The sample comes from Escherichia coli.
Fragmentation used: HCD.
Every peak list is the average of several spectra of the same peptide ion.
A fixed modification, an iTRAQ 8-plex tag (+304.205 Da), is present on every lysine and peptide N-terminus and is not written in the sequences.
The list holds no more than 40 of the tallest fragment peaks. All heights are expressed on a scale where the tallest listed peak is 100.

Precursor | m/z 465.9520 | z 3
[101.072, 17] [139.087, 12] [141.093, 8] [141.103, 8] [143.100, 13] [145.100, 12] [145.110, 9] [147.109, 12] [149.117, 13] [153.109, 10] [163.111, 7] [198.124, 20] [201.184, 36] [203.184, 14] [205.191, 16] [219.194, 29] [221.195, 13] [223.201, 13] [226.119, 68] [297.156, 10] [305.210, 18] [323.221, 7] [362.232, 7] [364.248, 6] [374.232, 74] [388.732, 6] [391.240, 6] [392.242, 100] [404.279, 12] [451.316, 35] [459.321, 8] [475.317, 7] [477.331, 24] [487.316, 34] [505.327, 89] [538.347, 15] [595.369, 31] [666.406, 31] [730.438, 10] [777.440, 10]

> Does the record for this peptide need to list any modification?
No, there is none to report.

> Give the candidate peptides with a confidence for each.
SIPQAGSK [99%]

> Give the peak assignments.
  451.316 y1 +K
  538.347 y2 +S
  595.369 y3 +G
  666.406 y4 +A
  392.242 b1 +S
  505.327 b2 +I
  730.438 b4 +PQ
  777.440 y5-NH3
  388.732 y5-H2O++
  487.316 b2-H2O
  364.248 a1
  477.331 a2
  198.124 int. PQ-CO
  226.119 int. PQ
  297.156 int. PQA
  101.072 imm Q
  305.210 intact tag

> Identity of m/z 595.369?
mz=595.369; ion=y3; description=the last 3 residues (GSK), charge 1+

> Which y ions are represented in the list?
y1, y2, y3 and y4.